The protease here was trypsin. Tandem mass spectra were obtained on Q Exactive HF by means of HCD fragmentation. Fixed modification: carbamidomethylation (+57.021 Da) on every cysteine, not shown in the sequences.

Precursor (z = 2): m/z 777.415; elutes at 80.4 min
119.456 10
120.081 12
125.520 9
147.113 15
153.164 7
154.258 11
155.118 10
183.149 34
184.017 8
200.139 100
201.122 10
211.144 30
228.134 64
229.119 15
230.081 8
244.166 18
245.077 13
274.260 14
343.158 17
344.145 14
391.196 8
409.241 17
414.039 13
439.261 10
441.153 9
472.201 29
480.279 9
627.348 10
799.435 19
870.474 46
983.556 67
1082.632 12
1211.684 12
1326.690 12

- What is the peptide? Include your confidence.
  NLDEVLAATFAYVK, probability 99%

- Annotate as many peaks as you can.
  120.08  immonium F
147.11  y1
200.14  a2
201.12  int LD-CO
228.13  b2
229.12  int LD
245.08  int DE
343.16  b3
344.15  int DEV
391.20  int AATF
409.24  y3
472.20  b4
480.28  y4
627.35  y5
799.44  y7
870.47  y8
983.56  y9
1082.63  y10
1211.68  y11
1326.69  y12